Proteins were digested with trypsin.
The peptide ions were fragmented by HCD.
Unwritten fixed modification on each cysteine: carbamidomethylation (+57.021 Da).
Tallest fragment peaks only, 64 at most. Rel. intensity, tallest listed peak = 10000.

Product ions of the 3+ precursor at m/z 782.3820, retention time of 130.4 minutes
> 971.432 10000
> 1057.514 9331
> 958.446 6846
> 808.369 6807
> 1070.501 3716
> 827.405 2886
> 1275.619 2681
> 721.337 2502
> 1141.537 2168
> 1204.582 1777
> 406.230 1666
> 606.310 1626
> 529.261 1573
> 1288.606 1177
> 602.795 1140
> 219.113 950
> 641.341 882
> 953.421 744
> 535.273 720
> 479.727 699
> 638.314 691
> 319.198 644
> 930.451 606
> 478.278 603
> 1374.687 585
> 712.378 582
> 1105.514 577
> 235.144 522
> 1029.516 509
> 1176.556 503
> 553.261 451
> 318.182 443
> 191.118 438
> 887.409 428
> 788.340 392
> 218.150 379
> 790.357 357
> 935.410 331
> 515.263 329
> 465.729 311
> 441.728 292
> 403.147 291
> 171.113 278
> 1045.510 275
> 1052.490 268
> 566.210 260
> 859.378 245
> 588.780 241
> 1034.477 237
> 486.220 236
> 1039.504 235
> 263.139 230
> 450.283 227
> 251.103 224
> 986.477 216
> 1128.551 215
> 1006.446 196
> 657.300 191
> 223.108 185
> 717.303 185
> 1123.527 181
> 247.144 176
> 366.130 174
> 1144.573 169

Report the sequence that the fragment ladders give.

The 3+ precursor at m/z 782.3820 corresponds to a neutral mass of 2344.124 Da.

Reading the y ions from the C-terminus, with water plus a proton (19.018) as the start:
y2 218.150: +199.132 = a gap that could be A + K
y3 319.198: +101.048 = T
y4 406.230: +87.032 = S
y5 535.273: +129.043 = E
y6 606.310: +71.037 = A
y7 721.337: +115.027 = D
y8 808.369: +87.032 = S
y9 971.432: +163.063 = Y
y10 1070.501: +99.069 = V
y11 1141.537: +71.036 = A
y12 1288.606: +147.069 = F
Difference between MH+ and the last y ion: 1056.53 = an unresolved gap

Here is the b series, read from the N-terminus and starting from a proton (1.007):
b2 171.113: +170.106 = a gap that could be A + V, or G + L/I
b? 478.278: +307.165 = an unresolved gap
b? 641.341: +163.063 = Y
b? 712.378: +71.037 = A
b? 827.405: +115.027 = D
b? 958.446: +131.041 = M
b? 1057.514: +99.068 = V
b? 1204.582: +147.068 = F
b? 1275.619: +71.037 = A
b? 1374.687: +99.068 = V

What the steps support is <170.106><307.165>YADMVFAVYSDAEST<199.132>; they leave the rest open.

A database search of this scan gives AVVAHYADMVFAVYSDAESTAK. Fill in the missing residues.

Gap 170.106 -> AV (170.106)
Gap 307.165 -> VAH (307.164)
Gap 199.132 -> AK (199.132)
Its calculated mass is 2344.105 Da, and the precursor gives 2344.124.

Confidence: 90%
Marked peaks:
y2	218.15
y3	319.20
y4	406.23
y5	535.27
y6	606.31
y7	721.34
y8	808.37
y9	971.43
y9^2+	486.22
y10	1070.50
y11	1141.54
y12	1288.61
b2	171.11
b5	478.28
b6	641.34
b7	712.38
b8	827.41
b9	958.45
b9^2+	479.73
b10	1057.51
b10^2+	529.26
b11	1204.58
b11^2+	602.80
b12	1275.62
b12^2+	638.31
b13	1374.69
y8-H2O	790.36
y9-H2O	953.42
y10-H2O	1052.49
y11-H2O	1123.53
b10-H2O	1039.50
a5	450.28
a9	930.45
a10	1029.52
int. FA-CO	191.12
int. FA	219.11
int. YS-CO	223.11
int. VY-CO	235.14
int. VF	247.14
int. YS	251.10
int. VY	263.14
int. VFA	318.18
int. YSD	366.13
int. SDAE	403.15